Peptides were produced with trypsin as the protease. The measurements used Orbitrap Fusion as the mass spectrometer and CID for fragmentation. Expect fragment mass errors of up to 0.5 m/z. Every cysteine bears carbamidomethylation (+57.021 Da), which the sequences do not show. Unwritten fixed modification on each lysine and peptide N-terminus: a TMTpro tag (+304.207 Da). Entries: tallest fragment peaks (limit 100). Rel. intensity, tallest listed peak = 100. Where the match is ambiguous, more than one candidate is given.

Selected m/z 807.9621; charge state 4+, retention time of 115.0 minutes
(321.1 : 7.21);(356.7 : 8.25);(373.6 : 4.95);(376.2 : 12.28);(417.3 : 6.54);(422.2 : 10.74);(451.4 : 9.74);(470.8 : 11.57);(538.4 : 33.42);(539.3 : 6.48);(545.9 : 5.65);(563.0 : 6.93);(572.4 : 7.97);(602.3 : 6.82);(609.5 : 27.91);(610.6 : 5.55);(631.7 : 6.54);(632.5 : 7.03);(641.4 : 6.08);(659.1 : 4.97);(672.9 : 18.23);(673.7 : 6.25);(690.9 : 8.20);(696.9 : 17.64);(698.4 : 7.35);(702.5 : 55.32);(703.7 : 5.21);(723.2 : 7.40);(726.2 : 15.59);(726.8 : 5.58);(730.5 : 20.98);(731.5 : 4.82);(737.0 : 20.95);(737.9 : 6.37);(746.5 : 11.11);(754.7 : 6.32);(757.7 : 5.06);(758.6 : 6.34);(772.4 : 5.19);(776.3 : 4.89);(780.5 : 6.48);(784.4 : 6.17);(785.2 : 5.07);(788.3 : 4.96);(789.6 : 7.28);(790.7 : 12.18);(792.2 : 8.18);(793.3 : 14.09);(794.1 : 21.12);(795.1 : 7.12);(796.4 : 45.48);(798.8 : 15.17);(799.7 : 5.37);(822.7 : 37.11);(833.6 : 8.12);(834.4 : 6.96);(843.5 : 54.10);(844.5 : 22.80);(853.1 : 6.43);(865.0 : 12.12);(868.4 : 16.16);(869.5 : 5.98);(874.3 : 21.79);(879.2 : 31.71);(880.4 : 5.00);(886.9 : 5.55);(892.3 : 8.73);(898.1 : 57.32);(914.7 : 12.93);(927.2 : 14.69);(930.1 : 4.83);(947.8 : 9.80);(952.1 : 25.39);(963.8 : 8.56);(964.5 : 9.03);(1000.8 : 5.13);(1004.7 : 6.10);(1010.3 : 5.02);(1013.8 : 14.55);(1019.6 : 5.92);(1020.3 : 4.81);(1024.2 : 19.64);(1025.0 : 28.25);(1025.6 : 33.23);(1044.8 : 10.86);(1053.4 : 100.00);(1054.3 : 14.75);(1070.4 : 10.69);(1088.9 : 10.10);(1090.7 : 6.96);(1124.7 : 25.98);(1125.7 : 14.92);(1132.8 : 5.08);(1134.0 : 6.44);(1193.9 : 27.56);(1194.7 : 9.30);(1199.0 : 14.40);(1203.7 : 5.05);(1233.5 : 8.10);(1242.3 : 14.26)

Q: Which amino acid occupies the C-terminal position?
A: Lysine [K].

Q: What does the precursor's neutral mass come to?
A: The calculation (m/z − 1.00728) × 4 returns 3227.819 Da.

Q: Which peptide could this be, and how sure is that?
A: APVSALPLAPNHLGGGAVVLGAESHASK, probability 0.99

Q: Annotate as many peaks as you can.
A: b1+ (376.2) | y5++ (417.3) | y1+ (451.4) | y2+ (538.4) | y2+ M+1 (539.3) | b3+ (572.4) | y3+ (609.5) | y3+ M+1 (610.6) | b4-H2O+ (641.4) | y19+++ (702.5) | b5+ (730.5) | b5+ M+1 (731.5) | b12++ or y12++ (737.0) | y4+ (746.5) | y14++ (794.1) | y22+++ (796.4) | y15++ (822.7) | y5+ (833.6) | b6+ (843.5) | b6+ M+1 (844.5) | y16++ or b16++ (879.2) | b26+++ (898.1) | b17++ (914.7) | y17++ (947.8) | y27+++ (952.1) | b18++ (964.5) | b19++ (1013.8) | a8+ (1025.6) | y19++ (1053.4) | b20++ (1070.4) | y20++ (1088.9) | y8+ (1090.7) | b9+ (1124.7) | b9+ M+1 (1125.7) | y22++ (1193.9) | b23++ (1199.0) | y9+ (1203.7) | b24++ (1242.3)